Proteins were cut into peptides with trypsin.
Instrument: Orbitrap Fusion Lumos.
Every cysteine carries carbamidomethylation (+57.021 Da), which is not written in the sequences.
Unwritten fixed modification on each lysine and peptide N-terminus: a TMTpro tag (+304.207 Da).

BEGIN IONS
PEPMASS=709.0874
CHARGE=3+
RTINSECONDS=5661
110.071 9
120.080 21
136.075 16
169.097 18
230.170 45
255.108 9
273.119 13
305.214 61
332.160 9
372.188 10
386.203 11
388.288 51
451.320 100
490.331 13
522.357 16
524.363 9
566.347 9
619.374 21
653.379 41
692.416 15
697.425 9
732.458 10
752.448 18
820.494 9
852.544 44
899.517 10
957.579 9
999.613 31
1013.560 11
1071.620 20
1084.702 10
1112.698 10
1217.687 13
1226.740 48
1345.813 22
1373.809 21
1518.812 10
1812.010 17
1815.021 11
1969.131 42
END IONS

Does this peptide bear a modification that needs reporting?
Negative.

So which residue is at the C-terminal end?
K, that is, lysine.

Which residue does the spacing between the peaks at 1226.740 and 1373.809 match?
The gap comes to 147.069. The residue that fits is phenylalanine (F), residue mass 147.068.

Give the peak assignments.
y1 +K 451.32, y2 +D 566.35, y3 +S 653.38, y4 +V 752.45, y5 +F 899.52, y6 +N 1013.56, b2 +KD 852.54, b3 +F 999.61, b4 +I 1112.70, b5 +N 1226.74, b6 +F 1373.81, a4 1084.70, a6 1345.81, Imm-F 120.08, tag ion 305.21

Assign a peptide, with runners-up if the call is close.
KDFINFVSDK
Confidence: 99%
Other contenders: none

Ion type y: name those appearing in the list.
y1, y2, y3, y4, y5 and y6.

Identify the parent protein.
Thioredoxin-related transmembrane protein 1 (Tmx1, Q8VBT0), residues 121 to 130.